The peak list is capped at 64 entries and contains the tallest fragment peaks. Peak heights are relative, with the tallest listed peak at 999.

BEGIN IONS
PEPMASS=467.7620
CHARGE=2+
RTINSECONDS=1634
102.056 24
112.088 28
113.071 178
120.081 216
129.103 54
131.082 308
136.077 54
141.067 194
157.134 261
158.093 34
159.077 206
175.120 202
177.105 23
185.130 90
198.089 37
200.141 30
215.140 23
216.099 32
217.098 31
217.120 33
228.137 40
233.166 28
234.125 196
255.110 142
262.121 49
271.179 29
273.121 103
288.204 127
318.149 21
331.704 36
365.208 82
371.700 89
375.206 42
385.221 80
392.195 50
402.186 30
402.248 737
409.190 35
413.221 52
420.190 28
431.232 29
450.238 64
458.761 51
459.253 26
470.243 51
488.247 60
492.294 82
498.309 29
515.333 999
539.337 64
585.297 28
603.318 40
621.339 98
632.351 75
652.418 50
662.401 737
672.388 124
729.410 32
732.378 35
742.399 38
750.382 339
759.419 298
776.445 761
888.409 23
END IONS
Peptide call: GTNFLNLR
ID confidence: probable
Next best: nothing close
PTMs: none; Chemical formula: C41H67N13O12; Calculated monoisotopic mass: 933.5032 Da; Error: +6.7 ppm; Backbone bonds with an ion: 6 of 7; Measured neutral mass: 933.509 Da; Residues whose order the peaks leave open: G1-T2
Peak annotations:
515.333,y4
776.445,y6
402.248,y3
662.401,y5
131.082,a2
759.419,y6-NH3
120.081,immonium F
159.077,b2
175.120,y1
234.125,NF-CO internal
141.067,b2-H2O
255.110,b3-H2O
288.204,y2
273.121,b3
385.221,y3-NH3
458.761,precursor-H2O++
392.195,a4
262.121,NF internal
375.206,NFL internal
228.137,LN internal
742.399,b7-H2O
198.089,TN-H2O internal
331.704,y5++
158.093,y1-NH3
216.099,TN internal
200.141,LN-CO internal
498.309,y4-NH3
271.179,y2-NH3
420.190,b4
112.088,immonium R-NH3

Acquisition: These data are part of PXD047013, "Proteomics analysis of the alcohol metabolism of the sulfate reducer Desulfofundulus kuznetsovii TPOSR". The sample was taken from Desulfofundulus sp. TPOSR. Experimental condition: strain: TPOSR (DSM 110707); genome: GCF_011393055.1; material: cells; treatment: methanol (20 mM) as electron donor; time: mid-exponential phase. Digestion enzyme: trypsin. Fragmentation by HCD; spectra measured on Orbitrap Exploris 480.